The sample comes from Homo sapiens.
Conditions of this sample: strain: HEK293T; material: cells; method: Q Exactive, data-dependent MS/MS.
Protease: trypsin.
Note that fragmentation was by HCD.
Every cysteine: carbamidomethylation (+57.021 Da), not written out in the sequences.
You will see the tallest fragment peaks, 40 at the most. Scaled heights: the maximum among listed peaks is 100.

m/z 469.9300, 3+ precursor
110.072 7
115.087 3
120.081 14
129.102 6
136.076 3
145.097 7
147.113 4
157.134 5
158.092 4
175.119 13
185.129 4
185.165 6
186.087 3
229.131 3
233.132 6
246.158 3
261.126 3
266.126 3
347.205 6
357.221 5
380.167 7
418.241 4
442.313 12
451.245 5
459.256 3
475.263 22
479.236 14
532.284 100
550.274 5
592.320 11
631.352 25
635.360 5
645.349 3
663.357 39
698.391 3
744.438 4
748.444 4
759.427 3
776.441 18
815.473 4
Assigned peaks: y1 +R (175.119) | y2 +A (246.158) | y3 +T (347.205) | y4 +A (418.241) | y5 +G (475.263) | y6 +G (532.284) | y7 +V (631.352) | y8 +L (744.438) | y9 +A (815.473) | b3 +AGH (266.126) | b4 +N (380.167) | b5 +V (479.236) | b6 +I (592.320) | b7 +A (663.357) | b8 +L (776.441) | y1-NH3 (158.092) | y2-NH3 (229.131) | b7-H2O (645.349) | a7 (635.360) | a8 (748.444) | int(IA-CO) (157.134) | int(IA) (185.129) | int(GGA) (186.087) | imm H (110.072)
Candidate: AGHNVIALVGGATAR with an M+1 precursor 90%
Modified residues: none; Elemental formula: C60H103N21O18; Share of listed intensity explained: 78%; Precursor neutral mass: 1406.768 Da (M+1 peak)